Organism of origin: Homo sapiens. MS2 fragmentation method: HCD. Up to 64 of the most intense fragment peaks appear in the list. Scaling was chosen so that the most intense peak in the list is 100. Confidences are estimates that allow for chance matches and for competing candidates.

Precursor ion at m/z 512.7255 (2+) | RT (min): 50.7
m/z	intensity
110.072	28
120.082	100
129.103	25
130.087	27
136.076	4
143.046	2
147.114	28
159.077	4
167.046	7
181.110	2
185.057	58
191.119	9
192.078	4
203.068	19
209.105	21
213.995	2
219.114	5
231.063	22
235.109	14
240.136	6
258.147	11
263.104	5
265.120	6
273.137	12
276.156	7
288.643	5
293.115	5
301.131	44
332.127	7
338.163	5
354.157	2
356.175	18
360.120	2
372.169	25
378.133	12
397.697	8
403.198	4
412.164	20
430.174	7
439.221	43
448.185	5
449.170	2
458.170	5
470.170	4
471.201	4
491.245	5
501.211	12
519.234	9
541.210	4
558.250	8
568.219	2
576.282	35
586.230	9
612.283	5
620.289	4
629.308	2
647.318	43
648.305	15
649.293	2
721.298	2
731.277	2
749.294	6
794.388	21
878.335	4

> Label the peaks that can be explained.
147.114 y1+; 276.156 y2+; 439.221 y3+; 576.282 y4+; 288.643 y4++; 647.318 y5+; 794.388 y6+; 397.697 y6++; 231.063 b2+; 378.133 b3+; 449.170 b4+; 586.230 b5+; 749.294 b6+; 878.335 b7+; 129.103 y1-H2O+; 130.087 y1-NH3+; 258.147 y2-H2O+; 629.308 y5-H2O+; 360.120 b3-H2O+; 568.219 b5-H2O+; 731.277 b6-H2O+; 203.068 a2+; 721.298 a6+; 181.110 int(AH-CO); 191.119 int(FA-CO); 209.105 int(AH); 219.114 int(FA); 235.109 int(DF-CO); 263.104 int(DF); 265.120 int(YE-CO); 273.137 int(HY-CO); 293.115 int(YE); 301.131 int(HY); 356.175 int(FAH); 372.169 int(AHY); 412.164 int(HYE-H2O); 430.174 int(HYE); 471.201 int(DFAH); 501.211 int(AHYE); 110.072 imm(H); 120.082 imm(F); 136.076 imm(Y)

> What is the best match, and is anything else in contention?
DDFAHYEK
Match probability: 99%

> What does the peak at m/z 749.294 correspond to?
The annotation at m/z 749.294 is b6+, which stands for the first 6 residues (DDFAHY), charge 1+.

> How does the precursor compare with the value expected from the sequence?
The calculated m/z comes out at 512.7222, for an error of +6.5 ppm.

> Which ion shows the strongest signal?
m/z 120.082 is labelled imm(F), which refers to the immonium ion of phenylalanine.

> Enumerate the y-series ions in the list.
y1, y2, y3, y4, y5 and y6.